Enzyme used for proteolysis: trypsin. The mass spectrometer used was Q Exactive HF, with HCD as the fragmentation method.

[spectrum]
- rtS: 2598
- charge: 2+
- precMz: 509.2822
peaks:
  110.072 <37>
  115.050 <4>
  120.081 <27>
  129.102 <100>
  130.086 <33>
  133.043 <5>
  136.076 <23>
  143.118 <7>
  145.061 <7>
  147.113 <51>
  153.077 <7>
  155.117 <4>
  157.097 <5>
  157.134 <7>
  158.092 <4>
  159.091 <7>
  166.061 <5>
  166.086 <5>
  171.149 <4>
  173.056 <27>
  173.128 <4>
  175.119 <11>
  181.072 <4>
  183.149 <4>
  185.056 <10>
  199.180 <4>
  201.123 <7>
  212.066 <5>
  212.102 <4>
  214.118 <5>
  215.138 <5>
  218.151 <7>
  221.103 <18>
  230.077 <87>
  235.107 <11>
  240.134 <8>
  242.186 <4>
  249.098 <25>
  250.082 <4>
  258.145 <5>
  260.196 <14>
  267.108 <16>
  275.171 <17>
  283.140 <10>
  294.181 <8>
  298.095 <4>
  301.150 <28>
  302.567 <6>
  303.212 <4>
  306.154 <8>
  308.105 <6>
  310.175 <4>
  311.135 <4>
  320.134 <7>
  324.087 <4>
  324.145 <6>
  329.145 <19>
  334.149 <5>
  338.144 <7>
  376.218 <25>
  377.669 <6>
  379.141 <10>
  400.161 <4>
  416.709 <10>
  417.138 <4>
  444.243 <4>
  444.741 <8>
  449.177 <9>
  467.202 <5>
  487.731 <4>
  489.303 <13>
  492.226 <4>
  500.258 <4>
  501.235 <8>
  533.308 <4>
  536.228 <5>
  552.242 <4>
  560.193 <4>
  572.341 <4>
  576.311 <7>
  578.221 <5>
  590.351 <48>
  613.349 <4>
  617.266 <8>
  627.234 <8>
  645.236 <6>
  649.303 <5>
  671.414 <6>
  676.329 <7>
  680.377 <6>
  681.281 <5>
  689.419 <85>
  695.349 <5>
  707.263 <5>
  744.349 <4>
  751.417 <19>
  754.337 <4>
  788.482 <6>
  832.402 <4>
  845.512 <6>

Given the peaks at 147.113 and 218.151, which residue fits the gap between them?
The gap equals 71.038 and corresponds to alanine (A), which has a residue mass of 71.037.

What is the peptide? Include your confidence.
DGGVVTLTGAK (prob. 99%)

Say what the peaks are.
  129.102 y1-H2O+
  130.086 y1-NH3+
  145.061 a2+
  147.113 y1+
  173.056 b2+
  201.123 y2-NH3+
  212.066 b3-H2O+
  214.118 int(GGV)
  218.151 y2+
  230.077 b3+
  258.145 y3-NH3+
  275.171 y3+
  301.150 a4+
  311.135 b4-H2O+
  329.145 b4+
  376.218 y4+
  489.303 y5+
  572.341 y6-H2O+
  590.351 y6+
  671.414 y7-H2O+
  689.419 y7+
  788.482 y8+
  845.512 y9+
Likely co-fragmented peptide: EHAFC(cam)ILK, 2+, precursor 509.26. Ions: y2+ 260.196, b2+ 267.108, b3+ 338.144, y4+ 533.308, y5+ 680.377, y6+ 751.417